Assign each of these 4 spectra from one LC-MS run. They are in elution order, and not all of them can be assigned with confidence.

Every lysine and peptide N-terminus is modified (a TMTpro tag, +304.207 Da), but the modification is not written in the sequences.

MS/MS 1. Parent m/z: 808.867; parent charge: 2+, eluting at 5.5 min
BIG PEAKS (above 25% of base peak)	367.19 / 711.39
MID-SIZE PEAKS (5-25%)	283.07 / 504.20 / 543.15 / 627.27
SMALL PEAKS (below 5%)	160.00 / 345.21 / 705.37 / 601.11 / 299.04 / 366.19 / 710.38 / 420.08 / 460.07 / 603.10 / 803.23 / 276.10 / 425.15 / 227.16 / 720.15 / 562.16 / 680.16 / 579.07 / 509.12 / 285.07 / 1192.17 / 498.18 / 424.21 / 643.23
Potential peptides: unassigned
Observed mass: 1615.719 Da

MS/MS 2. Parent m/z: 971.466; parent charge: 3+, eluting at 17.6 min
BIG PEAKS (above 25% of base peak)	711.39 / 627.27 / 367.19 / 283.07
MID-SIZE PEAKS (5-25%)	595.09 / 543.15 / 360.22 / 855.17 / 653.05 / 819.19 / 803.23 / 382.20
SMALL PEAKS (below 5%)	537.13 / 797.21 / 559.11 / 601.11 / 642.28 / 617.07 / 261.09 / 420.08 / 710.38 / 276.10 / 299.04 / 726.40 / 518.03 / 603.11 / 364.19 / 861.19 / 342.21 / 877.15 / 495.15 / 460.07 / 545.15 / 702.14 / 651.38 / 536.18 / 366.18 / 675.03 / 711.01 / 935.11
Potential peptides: no confident match
Observed mass: 2911.376 Da

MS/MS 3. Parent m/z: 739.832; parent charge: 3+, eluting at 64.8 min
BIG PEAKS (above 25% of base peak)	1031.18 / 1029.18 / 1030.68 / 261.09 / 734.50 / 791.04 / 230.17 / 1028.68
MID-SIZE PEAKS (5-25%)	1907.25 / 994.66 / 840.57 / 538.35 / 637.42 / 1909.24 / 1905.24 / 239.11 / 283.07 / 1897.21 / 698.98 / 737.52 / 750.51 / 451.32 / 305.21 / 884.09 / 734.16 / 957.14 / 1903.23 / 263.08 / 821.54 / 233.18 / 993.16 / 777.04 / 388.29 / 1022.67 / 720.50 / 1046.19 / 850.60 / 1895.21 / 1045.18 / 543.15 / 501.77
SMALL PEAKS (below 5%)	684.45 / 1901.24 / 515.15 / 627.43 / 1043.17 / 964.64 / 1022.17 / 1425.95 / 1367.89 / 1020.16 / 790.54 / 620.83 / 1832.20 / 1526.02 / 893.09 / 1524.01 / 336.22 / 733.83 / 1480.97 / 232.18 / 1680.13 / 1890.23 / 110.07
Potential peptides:
1. KINKAIVSK (0.99)
Mods: only the fixed ones | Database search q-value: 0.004 | Protein match: Glia-derived nexin (SERPINE2, P07093) | Protein positions: 94-102 | Observed mass: 2216.474 Da
Fragment matches: [(305.21, "intact tag"), (451.32, "y1"), (538.35, "y2"), (627.43, "y6(2+)"), (637.42, "y3"), (684.45, "y7(2+)"), (698.98, "b4(2+)"), (733.83, "precursor-18(3+)"), (734.16, "precursor-17(3+)"), (734.50, "b5(2+)"), (737.52, "b1"), (750.51, "y4"), (791.04, "b6(2+)"), (821.54, "y5"), (840.57, "b7(2+)"), (850.60, "b2"), (884.09, "b8(2+)"), (964.64, "b3"), (1367.89, "y7"), (1480.97, "y8"), (1680.13, "b7")]

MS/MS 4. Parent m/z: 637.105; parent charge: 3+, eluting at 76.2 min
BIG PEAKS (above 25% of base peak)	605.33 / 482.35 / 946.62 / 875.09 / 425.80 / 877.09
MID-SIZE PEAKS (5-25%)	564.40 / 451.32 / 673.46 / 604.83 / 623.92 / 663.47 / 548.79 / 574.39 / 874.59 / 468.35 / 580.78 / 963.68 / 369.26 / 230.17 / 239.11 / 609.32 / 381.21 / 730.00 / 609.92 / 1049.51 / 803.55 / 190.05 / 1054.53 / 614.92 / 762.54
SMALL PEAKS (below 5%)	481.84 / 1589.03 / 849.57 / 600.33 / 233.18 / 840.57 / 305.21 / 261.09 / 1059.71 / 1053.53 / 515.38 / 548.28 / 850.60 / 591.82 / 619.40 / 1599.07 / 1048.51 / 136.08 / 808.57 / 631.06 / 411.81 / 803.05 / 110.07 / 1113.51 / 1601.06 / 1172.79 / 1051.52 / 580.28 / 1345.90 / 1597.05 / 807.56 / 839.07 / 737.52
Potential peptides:
1. KLLPSVVLK (0.99)
Mods: only the fixed ones | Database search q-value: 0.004 | Protein match: Proheparin-binding EGF-like growth factor (HBEGF, Q99075) | Protein positions: 2-10 | Observed mass: 1908.293 Da
Fragment matches: [(305.21, "intact tag"), (369.26, "b1(2+)"), (425.80, "b2(2+)"), (451.32, "y1"), (482.35, "b3(2+)"), (564.40, "y2"), (574.39, "b5(2+)"), (614.92, "b6-18(2+)"), (623.92, "b6(2+)"), (663.47, "y3"), (673.46, "b7(2+)"), (730.00, "b8(2+)"), (737.52, "b1"), (762.54, "y4"), (849.57, "y5"), (850.60, "b2"), (946.62, "y6"), (963.68, "b3"), (1059.71, "y7"), (1172.79, "y8"), (1345.90, "b7")]

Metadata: The biological source of the sample is Homo sapiens. The sample: strain: IPC-298; material: melanoma cells. Digestion: trypsin. Acquisition: HCD on Orbitrap Exploris 480.